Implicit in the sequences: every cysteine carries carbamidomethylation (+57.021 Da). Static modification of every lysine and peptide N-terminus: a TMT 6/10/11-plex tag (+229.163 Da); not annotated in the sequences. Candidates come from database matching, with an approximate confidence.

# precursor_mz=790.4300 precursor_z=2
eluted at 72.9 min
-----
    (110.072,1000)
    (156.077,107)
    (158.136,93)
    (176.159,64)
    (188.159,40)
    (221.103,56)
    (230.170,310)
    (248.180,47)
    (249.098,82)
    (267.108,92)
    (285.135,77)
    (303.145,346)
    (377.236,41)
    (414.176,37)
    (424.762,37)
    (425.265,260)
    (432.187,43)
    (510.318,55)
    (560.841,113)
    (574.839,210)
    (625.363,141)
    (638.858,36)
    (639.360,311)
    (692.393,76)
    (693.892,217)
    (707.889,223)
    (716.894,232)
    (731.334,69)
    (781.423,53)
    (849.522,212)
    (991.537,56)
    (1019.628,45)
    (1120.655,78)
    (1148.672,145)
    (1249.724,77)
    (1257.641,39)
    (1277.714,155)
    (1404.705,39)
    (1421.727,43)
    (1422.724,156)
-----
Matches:
1. FKDLGEEHF, probability 99%
Modifications: only the fixed ones
Precursor error: +0.4 ppm
Intensity explained: 65%
Source protein: Albumin (ALB, P02769)
Organism: Bos taurus
Observed mass: 1578.845 Da
Peptide ends: one end was not made by the enzyme
Peak identities:
-----
    (110.072,1000) "imm(H)"
    (156.077,107) "?"
    (158.136,93) "?"
    (176.159,64) "?"
    (188.159,40) "?"
    (221.103,56) "?"
    (230.170,310) "cleaved tag"
    (248.180,47) "?"
    (249.098,82) "int EH-H2O"
    (267.108,92) "int EH"
    (285.135,77) "y2-H2O"
    (303.145,346) "y2"
    (377.236,41) "b1"
    (414.176,37) "y3-H2O"
    (424.762,37) "?"
    (425.265,260) "?"
    (432.187,43) "y3"
    (510.318,55) "b5++"
    (560.841,113) "?"
    (574.839,210) "b6++"
    (625.363,141) "?"
    (638.858,36) "?"
    (639.360,311) "b7++"
    (692.393,76) "?"
    (693.892,217) "?"
    (707.889,223) "b8++"
    (716.894,232) "?"
    (731.334,69) "y6"
    (781.423,53) "precursor-H2O++"
    (849.522,212) "b3"
    (991.537,56) "?"
    (1019.628,45) "b5"
    (1120.655,78) "?"
    (1148.672,145) "b6"
    (1249.724,77) "a7"
    (1257.641,39) "?"
    (1277.714,155) "b7"
    (1404.705,39) "?"
    (1421.727,43) "?"
    (1422.724,156) "?"
-----

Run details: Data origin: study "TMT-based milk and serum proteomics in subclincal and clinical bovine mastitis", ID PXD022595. Sample source (organism): Bos taurus. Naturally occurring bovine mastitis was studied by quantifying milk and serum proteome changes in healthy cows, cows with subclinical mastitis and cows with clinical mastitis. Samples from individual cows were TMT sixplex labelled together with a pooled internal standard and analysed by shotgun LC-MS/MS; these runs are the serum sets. BCA protein assay; 35 µg protein reduced (DTT), alkylated (IAA), acetone-precipitated, trypsin-digested; TMT sixplex labelling with pooled internal standard; DDA LC-MS/MS on Q Exactive. Experimental condition: material: serum. Enzymatic digestion was performed using trypsin. MS used: Q Exactive.